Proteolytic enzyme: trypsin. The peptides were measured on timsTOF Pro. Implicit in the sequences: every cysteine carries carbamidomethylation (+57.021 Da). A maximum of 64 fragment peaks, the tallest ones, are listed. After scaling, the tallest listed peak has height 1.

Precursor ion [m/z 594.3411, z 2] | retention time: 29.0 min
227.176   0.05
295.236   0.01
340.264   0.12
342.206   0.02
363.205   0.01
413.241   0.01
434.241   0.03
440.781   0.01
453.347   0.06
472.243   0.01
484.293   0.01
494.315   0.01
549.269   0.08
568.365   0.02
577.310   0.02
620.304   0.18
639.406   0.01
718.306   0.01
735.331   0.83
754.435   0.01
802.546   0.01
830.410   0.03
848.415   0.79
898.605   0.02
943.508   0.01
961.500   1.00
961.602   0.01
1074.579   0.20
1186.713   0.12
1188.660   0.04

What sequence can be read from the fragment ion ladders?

Converting the precursor at m/z 594.3411 (2+) to neutral mass gives 1186.668 Da.

y ions: C-terminus first, starting mass water plus a proton (19.018):
y? 363.205: +344.187 = a gap, not read here
y? 434.241: +71.036 = A
y? 549.269: +115.028 = D
y? 620.304: +71.035 = A
y? 735.331: +115.027 = D
y? 848.415: +113.084 = L/I
y? 961.500: +113.085 = L/I
y? 1074.579: +113.079 = L/I
From the final y ion to the full peptide (MH+): 113.10 = L/I

Take a proton (1.007) as the start and read the b series from the N-terminus:
b2 227.176: +226.169 = possibly L/I + L/I
b3 340.264: +113.088 = L/I
b4 453.347: +113.083 = L/I
b5 568.365: +115.018 = D
b6 639.406: +71.041 = A
b7 754.435: +115.029 = D

Combined: LLLLDADA[gap 344.187]. These steps give only the mass of each gap. L is written for L/I.

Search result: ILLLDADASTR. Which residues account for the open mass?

The gap of 344.187 is STR, calculated 344.181.
Calculated mass 1186.656 Da; observed 1186.668 Da.

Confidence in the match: 99%
Fragment ions: [(363.205, "y3 +STR"), (434.241, "y4 +A"), (549.269, "y5 +D"), (620.304, "y6 +A"), (735.331, "y7 +D"), (848.415, "y8 +L"), (961.500, "y9 +L"), (1074.579, "y10 +L"), (227.176, "b2 +IL"), (340.264, "b3 +L"), (453.347, "b4 +L"), (568.365, "b5 +D"), (639.406, "b6 +A"), (754.435, "b7 +D"), (718.306, "y7-NH3"), (830.410, "y8-H2O"), (943.508, "y9-H2O"), (472.243, "y9-H2O^2"), (342.206, "internal LLD"), (413.241, "internal LLDA")]